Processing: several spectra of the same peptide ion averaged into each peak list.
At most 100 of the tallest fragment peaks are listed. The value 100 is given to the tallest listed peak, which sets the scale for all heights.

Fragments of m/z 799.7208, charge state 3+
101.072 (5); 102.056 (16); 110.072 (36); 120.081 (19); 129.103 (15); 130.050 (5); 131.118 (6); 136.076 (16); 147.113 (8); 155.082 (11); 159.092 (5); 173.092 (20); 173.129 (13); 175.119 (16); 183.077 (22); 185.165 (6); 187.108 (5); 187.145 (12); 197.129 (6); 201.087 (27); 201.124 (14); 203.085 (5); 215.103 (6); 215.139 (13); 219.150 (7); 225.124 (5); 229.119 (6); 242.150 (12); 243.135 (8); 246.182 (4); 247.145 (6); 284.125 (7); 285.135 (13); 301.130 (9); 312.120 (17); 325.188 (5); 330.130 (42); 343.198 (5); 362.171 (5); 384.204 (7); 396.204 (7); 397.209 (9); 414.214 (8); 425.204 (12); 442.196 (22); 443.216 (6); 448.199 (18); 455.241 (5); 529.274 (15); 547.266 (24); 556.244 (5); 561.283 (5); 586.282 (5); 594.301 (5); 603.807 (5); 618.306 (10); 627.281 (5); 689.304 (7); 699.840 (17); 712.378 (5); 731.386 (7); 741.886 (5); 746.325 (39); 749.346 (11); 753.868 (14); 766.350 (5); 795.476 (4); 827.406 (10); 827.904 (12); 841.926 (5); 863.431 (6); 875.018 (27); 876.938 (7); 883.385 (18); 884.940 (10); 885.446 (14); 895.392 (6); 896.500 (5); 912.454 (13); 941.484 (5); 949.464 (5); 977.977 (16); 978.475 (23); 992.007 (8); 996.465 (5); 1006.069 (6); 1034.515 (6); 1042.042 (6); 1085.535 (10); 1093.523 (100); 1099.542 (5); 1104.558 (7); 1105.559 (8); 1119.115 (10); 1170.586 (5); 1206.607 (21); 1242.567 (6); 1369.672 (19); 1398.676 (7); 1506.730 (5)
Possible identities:
#1 EAEIMAVFHYIPLHGC[+57.0215]PAGER - confident, 99%
Mods: carbamidomethylation on C16
Molecular formula: C107H161N29O30S2
Monoisotopic mass: 2396.1406 Da
Share of listed intensity explained: 64%
Residues whose order the peaks leave open: E1-A2, P17-E20
Ions assigned: 102.056 a1+; 110.072 imm H; 120.081 imm F; 136.076 imm Y; 173.092 a2+; 175.119 y1+; 183.077 b2-H2O+; 201.087 b2+; 203.085 int. MA; 215.139 int. EI-CO; 219.150 int. VF-CO; 225.124 int. EI-H2O; 243.135 int. EI; 247.145 int. VF; 285.135 int. FH; 301.130 int. HY; 312.120 b3-H2O+; 330.130 b3+; 384.204 int. VFH; 414.214 y4-H2O+; 425.204 b4-H2O+; 442.196 y8++; 443.216 b4+; 448.199 int. FHY; 455.241 int. AVFH; 529.274 y5+; 547.266 y10++; 556.244 b5-H2O+; 561.283 int. FHYI; 603.807 y11++; 627.281 b6-H2O+; 689.304 y6+; 746.325 y7+; 753.868 y13++; 827.406 y14++; 827.904 y14++ iso1; 876.938 y15++; 883.385 y8+; 912.454 y16++; 977.977 y17++; 978.475 y17++ iso1; 996.465 y9+; 1034.515 y18++; 1093.523 y10+; 1206.607 y11+; 1369.672 y12+; 1506.730 y13+

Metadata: Sample species: Escherichia coli. The fragmentation method was HCD.